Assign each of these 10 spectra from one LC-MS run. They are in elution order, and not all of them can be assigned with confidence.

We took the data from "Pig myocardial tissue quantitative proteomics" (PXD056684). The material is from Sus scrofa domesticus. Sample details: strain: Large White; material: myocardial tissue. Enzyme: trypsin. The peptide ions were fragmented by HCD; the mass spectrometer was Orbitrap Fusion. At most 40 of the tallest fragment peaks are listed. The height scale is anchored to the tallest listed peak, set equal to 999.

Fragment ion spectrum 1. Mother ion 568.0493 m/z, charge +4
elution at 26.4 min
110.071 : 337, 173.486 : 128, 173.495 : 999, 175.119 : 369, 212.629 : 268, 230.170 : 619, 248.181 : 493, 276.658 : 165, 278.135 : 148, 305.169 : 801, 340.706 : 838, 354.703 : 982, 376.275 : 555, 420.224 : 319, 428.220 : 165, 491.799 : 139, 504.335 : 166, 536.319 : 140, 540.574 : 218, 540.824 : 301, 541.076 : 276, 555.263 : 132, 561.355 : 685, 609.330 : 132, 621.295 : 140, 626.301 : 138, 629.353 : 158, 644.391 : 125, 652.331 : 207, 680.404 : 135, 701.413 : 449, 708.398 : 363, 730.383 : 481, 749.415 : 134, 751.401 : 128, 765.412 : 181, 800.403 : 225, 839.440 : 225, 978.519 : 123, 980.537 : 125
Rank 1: [+229.1629]-K[+229.1629]H[+57.0215]EAFESDLAAHQDR [30%]; else [+229.1629]-K[+229.1629]HEAFE[+57.0215]SDLAAHQDR [5%]; else anything else [65%]
Measured neutral mass: 2268.168 Da
Ion assignments, taking the likeliest candidate: {"175.119": "y1", "555.263": "y4", "278.135": "y4++", "626.301": "y5", "629.353": "b6++", "730.383": "b8++", "110.071": "imm H", "230.170": "intact tag"}

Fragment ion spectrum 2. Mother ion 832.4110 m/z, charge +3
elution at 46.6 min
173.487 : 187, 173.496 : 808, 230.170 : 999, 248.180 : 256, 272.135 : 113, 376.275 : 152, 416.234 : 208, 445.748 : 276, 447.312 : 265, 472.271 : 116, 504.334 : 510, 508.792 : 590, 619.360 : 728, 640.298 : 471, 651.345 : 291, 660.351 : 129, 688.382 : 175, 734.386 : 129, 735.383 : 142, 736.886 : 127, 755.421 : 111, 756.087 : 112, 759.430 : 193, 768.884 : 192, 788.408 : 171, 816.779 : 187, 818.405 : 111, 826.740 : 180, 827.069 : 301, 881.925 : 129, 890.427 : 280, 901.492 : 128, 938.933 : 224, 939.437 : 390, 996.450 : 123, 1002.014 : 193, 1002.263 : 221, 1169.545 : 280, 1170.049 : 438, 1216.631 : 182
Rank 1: [+229.1629]-GANSTQLSIDNC[+57.0215]DRN[+0.9840]DAGK[+229.1629] [90%]
Calculated mass: 2494.2124 Da
Measured neutral mass: 2494.211 Da
Order not fixed by the main ion series: G1-N3, S4-T5, S8-D10, N11-D13, A17-G18
Ion assignments: {"376.275": "y1", "504.334": "y3", "619.360": "y4", "734.386": "y5", "445.748": "y6++", "640.298": "y9++", "472.271": "b3", "660.351": "b5", "788.408": "b6", "901.492": "b7", "1216.631": "b10", "938.933": "b15++", "996.450": "b16++", "826.740": "parent-NH3+++", "230.170": "intact tag", "827.069": "parent-NH3+++ M+1", "939.437": "b15++ M+1"}

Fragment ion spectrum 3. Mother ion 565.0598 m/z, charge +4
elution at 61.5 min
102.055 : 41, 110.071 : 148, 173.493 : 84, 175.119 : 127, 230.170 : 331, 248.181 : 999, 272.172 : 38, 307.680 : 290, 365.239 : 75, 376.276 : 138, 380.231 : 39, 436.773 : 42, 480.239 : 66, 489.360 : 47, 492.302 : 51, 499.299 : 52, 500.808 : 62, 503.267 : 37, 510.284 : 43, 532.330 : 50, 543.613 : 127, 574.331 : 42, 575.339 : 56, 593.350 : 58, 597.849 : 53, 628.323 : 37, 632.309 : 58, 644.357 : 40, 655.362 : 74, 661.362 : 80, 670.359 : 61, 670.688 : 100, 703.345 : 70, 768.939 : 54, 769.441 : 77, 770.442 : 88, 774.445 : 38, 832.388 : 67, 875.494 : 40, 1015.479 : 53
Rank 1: [+229.1629]-SDAEAEIDMENSK[+229.1629]K[+229.1629] at M+3 [90%]
Calculated mass: 2253.1767 Da
Measured neutral mass: 2256.210 Da (M+3 peak)
Order not fixed by the main ion series: S1-A3, E10-K13
Ion assignments: {"376.276": "y1", "532.330": "y5++", "597.849": "y6++", "655.362": "y7++", "503.267": "b3", "632.309": "b4", "703.345": "b5", "832.388": "b6", "102.055": "imm E", "230.170": "intact tag"}

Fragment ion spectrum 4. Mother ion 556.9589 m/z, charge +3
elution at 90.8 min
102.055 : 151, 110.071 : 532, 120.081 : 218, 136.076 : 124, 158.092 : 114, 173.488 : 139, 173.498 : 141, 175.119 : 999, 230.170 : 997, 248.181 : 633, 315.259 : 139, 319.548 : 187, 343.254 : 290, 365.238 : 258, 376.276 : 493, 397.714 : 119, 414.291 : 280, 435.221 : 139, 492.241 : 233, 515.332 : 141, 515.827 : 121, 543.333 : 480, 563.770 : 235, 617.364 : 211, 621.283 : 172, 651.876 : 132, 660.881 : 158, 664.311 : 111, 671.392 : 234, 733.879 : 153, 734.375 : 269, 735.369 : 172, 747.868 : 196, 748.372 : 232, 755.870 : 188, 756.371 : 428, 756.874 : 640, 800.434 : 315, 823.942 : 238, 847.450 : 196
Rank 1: [+229.1629]-LAEQELIETSER with a sodium ion in place of a proton (+21.982 Da); the site is not settled [90%]
Measured neutral mass: 1667.855 Da
Ion assignments: {"175.119": "y1", "492.241": "y4", "621.283": "y5", "847.450": "y7", "563.770": "y9++", "343.254": "b1", "414.291": "b2", "543.333": "b3", "671.392": "b4", "158.092": "y1-NH3", "315.259": "a1", "102.055": "imm E", "230.170": "intact tag"}

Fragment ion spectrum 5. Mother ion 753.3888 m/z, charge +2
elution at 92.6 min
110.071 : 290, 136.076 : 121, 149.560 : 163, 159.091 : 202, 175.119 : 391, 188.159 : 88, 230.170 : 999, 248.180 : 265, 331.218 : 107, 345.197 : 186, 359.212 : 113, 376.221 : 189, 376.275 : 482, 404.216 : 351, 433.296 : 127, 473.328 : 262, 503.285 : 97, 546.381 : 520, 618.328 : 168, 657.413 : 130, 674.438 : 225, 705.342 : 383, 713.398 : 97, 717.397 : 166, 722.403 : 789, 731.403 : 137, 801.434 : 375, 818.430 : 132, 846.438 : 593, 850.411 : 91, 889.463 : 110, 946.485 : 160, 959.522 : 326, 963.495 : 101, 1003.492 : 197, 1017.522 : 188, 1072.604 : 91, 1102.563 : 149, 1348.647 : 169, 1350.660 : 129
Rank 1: [+229.1629]-EAEMRQLQDR at M+1 [45%]; else [+229.1629]-ESGPNC[+57.0215]STIRR [15%]; else anything else [40%]
Measured neutral mass: 1504.763 Da (M+1 peak)
Ion assignments, taking the likeliest candidate: {"175.119": "y1", "946.485": "y7", "359.212": "b1", "846.438": "b5", "331.218": "a1", "230.170": "intact tag"}

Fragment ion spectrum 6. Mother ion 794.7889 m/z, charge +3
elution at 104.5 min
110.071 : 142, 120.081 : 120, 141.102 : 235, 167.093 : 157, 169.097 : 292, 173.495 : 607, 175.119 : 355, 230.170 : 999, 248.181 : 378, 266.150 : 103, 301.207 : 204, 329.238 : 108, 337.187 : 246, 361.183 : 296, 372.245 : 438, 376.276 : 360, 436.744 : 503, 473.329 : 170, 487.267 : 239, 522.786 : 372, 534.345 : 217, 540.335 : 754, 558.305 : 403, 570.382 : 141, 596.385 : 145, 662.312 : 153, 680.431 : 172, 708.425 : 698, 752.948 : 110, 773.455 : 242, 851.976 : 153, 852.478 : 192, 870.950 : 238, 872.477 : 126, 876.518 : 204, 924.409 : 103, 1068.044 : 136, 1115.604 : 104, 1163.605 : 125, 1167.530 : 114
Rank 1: [+229.1629]-VEK[+229.1629]PLH[+57.0215]GVEVFVGETAR [35%]; else anything else [65%]
Measured neutral mass: 2381.345 Da
Ion assignments: {"175.119": "y1", "1163.605": "y11", "329.238": "b1", "752.948": "b9++", "110.071": "imm H", "120.081": "imm F", "230.170": "intact tag"}

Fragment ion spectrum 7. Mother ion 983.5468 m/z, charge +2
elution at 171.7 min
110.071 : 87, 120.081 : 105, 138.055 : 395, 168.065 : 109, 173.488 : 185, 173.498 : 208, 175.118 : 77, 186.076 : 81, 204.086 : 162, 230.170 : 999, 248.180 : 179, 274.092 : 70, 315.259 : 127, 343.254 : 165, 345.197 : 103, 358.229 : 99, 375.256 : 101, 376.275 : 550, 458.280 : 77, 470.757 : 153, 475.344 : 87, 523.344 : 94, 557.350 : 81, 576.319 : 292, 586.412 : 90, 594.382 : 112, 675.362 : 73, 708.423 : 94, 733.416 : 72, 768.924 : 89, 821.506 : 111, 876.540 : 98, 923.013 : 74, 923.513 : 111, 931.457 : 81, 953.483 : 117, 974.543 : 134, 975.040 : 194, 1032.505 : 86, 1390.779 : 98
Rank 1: [+229.1629]-YPPVWETVGNAFK[+229.1629] [25%]; else [+229.1629]-ISSLLEEQFQ[+0.9840]QGK[+229.1629] [5%]; else [+229.1629]-ISSLLEEQFQQ[+0.9840]GK[+229.1629] [5%]; else [+229.1629]-ISSLLEEQ[+0.9840]FQQGK[+229.1629] [5%]; else anything else [60%]
Measured neutral mass: 1965.079 Da
Ion assignments, taking the likeliest candidate: {"376.275": "y1", "523.344": "y2", "594.382": "y3", "708.423": "y4", "974.543": "parent-H2O++", "975.040": "parent-NH3++", "120.081": "imm F", "230.170": "intact tag"}

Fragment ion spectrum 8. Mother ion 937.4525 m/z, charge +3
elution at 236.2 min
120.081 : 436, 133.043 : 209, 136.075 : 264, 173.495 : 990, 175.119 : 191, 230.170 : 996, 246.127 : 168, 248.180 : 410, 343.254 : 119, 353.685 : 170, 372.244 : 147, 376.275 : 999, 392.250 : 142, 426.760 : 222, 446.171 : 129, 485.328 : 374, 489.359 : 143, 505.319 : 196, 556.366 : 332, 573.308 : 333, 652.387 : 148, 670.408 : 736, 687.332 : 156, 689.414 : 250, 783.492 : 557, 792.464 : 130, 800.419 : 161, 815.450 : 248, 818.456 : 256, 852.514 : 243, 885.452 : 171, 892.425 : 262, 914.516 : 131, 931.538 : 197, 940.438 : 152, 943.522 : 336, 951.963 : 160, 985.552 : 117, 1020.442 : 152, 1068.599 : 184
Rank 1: [+229.1629]-K[+72.0211]M[+15.9949]EADLSQLQTEVEEAVQEC[+57.0215]R [35%]; else anything else [65%]
Measured neutral mass: 2809.336 Da
Ion assignments: {"175.119": "y1", "1020.442": "y8", "353.685": "b3++", "892.425": "b5", "951.963": "b14-NH3++", "133.043": "imm C(cam)", "230.170": "intact tag"}

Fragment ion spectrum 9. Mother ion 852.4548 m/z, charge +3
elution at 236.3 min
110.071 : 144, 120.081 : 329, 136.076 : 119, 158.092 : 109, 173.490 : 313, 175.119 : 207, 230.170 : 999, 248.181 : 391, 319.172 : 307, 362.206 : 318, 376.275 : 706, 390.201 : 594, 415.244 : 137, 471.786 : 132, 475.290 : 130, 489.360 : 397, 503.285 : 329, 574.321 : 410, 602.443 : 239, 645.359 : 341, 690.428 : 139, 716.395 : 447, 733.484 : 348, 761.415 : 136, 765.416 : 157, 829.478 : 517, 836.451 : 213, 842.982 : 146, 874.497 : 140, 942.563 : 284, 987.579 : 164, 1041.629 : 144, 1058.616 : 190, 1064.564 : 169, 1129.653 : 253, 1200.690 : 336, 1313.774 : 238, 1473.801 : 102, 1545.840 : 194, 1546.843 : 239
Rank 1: [+229.1629]-MGAVGALWYPGARQSGGSPHLGR at M+1 [60%]; else anything else [40%]
Measured neutral mass: 2554.343 Da (M+1 peak)
Ion assignments: {"175.119": "y1", "645.359": "b5", "716.395": "b6", "829.478": "b7", "158.092": "y1-NH3", "110.071": "imm H", "136.076": "imm Y", "230.170": "intact tag"}

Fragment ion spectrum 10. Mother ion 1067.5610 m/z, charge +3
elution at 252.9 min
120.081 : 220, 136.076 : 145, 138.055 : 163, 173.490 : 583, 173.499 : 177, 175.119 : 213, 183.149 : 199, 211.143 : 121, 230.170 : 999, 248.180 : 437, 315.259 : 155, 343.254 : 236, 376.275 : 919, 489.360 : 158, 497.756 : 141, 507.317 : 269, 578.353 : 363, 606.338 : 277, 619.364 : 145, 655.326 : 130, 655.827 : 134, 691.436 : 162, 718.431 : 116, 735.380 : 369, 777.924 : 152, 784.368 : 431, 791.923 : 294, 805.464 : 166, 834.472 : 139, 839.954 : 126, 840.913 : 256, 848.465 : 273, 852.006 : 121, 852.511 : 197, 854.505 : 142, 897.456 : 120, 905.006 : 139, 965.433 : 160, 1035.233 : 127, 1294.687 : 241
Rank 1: [+229.1629]-RRS[+79.9663]LGDISDEELLLPIDDYLAMK[+229.1629] [70%]; else [+229.1629]-RRSLGDIS[+79.9663]DEELLLPIDDYLAMK[+229.1629] [15%]; else anything else [15%]
Measured neutral mass: 3199.661 Da
Ion assignments, taking the likeliest candidate: {"376.275": "y1", "507.317": "y2", "578.353": "y3", "691.436": "y4", "854.505": "y5", "1294.687": "y9", "497.756": "b6++", "655.326": "b9++", "784.368": "b11++", "840.913": "b12++", "897.456": "b13++", "606.338": "b9-H3PO4++", "735.380": "b11-H3PO4++", "791.923": "b12-H3PO4++", "848.465": "b13-H3PO4++", "905.006": "b14-H3PO4++", "183.149": "int(LP-CO)", "211.143": "int(LP)", "136.076": "imm Y", "230.170": "intact tag", "655.827": "b9++ M+1"}